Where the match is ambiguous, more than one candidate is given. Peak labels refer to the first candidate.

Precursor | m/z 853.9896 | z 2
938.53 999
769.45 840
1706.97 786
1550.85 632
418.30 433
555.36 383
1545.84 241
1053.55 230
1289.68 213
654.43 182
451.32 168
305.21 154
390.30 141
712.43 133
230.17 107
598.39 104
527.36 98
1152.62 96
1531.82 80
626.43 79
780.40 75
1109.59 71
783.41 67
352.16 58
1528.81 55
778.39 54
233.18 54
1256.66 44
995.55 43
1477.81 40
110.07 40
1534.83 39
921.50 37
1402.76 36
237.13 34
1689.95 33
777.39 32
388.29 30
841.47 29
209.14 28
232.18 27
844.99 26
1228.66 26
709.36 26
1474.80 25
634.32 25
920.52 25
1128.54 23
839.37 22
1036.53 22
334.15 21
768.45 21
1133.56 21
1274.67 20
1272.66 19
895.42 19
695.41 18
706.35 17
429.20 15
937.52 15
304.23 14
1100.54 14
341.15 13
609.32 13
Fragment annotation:
| m/z | ion |
|---|---|
| 451.32 | y1+ |
| 598.39 | y2+ |
| 712.43 | y3+ |
| 841.47 | y4+ |
| 938.53 | y5+ |
| 1053.55 | y6+ |
| 1152.62 | y7+ |
| 1289.68 | y8+ |
| 418.30 | b1+ |
| 555.36 | b2+ |
| 654.43 | b3+ |
| 769.45 | b4+ |
| 995.55 | b6+ |
| 1109.59 | b7+ |
| 1256.66 | b8+ |
| 695.41 | y3-NH3+ |
| 920.52 | y5-H2O+ |
| 921.50 | y5-NH3+ |
| 1036.53 | y6-NH3+ |
| 1272.66 | y8-NH3+ |
| 390.30 | a1+ |
| 527.36 | a2+ |
| 626.43 | a3+ |
| 1228.66 | a8+ |
| 844.99 | parent-H2O++ |
| 1706.97 | parent+ |
| 209.14 | internal HV-CO |
| 237.13 | internal HV |
| 341.15 | internal PEN |
| 352.16 | internal HVD |
| 110.07 | Imm-H |
| 305.21 | tag ion |
Top candidate: [TMTpro]-LHVDPENFK[TMTpro] - 0.99
PTMs: a TMTpro tag on the N-terminus and a TMTpro tag on K9 | Elemental formula: C66[13C]14H125N15[15N]4O21 | Theoretical neutral mass: 1705.9649 Da | Share of listed intensity explained: 74% | Bonds covered: 8 of 8 | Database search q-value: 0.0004 | Measured neutral mass: 1705.965 Da | Order taken from the database: none

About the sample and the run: Source species: Python bivittatus. Recorded for this sample: material: heart ventricle tissue; mixed: pooled feeding timepoints (TMT multiplex). Protease: trypsin. Tandem mass spectra were obtained on Q Exactive HF-X. Fragments with a clear isotope pattern were recalculated as singly charged ions.